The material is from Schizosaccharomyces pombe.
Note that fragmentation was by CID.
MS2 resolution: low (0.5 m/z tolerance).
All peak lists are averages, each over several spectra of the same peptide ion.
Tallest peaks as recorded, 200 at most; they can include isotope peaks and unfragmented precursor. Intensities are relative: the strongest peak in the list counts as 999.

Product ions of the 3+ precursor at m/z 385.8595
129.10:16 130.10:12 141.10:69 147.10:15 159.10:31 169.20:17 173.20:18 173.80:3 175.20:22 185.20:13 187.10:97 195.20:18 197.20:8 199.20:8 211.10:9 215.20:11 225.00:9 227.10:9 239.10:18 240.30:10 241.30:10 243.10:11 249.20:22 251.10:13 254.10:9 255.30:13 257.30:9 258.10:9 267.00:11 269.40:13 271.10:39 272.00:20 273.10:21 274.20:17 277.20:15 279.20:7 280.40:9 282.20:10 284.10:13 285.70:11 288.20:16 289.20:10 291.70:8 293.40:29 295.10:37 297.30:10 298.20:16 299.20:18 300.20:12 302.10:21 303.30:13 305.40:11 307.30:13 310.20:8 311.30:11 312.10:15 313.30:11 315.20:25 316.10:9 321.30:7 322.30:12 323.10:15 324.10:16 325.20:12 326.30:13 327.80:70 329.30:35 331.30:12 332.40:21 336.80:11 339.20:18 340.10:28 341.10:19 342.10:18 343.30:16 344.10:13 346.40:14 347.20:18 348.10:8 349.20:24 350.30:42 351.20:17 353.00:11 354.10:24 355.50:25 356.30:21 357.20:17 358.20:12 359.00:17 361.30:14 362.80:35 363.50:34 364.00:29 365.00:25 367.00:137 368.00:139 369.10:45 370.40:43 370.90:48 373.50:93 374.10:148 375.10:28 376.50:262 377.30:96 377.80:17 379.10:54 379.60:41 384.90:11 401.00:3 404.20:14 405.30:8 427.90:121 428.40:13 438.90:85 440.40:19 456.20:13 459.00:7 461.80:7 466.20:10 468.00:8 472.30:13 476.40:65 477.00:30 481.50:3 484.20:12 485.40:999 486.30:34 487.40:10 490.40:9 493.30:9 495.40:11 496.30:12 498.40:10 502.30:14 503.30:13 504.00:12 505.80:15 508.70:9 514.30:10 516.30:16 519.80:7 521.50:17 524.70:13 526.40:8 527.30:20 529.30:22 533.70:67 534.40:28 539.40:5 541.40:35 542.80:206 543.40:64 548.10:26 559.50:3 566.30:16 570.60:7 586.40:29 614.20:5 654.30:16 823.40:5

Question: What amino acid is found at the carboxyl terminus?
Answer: K (lysine).

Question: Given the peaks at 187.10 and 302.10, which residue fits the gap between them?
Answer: They sit 115.00 apart, and that matches aspartate (D) (residue mass 115.03).

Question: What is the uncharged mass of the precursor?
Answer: With 1.00728 as the proton mass, (m/z − 1.00728) × 3 = 1154.557 Da.

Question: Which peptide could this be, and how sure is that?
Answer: ADDSLIHGAEK
Est. probability: 0.99
Close rivals: none found

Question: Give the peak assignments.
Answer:
159.10,a2
187.10,b2
271.10,y5++
302.10,b3
327.80,y6++
368.00,b7-H2O++
376.50,b7++
427.90,y8++
485.40,y9++
541.40,y5
542.80,y10++